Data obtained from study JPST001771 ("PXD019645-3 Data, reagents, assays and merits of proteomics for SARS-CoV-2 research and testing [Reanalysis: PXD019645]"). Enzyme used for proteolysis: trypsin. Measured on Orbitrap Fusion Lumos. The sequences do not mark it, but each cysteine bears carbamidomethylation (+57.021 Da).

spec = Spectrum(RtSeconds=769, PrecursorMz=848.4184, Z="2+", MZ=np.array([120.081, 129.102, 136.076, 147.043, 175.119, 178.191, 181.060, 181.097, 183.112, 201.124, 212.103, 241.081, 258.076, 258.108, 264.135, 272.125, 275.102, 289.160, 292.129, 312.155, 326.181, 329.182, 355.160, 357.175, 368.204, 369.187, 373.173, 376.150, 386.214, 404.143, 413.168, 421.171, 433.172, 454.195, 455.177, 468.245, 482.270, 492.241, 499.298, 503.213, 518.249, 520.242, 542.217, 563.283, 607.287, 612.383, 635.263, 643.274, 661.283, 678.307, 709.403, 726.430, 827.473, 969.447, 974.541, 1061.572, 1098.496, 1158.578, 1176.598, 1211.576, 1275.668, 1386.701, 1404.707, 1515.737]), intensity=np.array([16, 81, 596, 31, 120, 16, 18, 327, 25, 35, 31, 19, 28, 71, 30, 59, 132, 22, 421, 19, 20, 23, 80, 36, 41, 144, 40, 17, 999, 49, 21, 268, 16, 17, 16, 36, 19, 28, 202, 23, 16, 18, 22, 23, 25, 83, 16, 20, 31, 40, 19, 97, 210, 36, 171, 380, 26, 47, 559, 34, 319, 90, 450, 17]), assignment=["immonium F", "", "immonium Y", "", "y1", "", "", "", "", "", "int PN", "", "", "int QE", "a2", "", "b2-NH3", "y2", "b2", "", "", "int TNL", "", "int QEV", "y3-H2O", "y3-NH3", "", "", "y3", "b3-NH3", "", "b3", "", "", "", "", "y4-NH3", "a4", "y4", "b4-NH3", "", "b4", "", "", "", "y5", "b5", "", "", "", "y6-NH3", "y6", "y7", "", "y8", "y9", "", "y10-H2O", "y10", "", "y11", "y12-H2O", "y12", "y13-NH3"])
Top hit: YQEVDSFTNLIPNR
Reliability: 99%
Modified residues: none
Elemental formula: C75H114N20O25
Calculated monoisotopic mass: 1694.8264 Da
Precursor mass error: -2.4 ppm
Bonds covered: 12 of 13
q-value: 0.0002
Observed mass: 1694.822 Da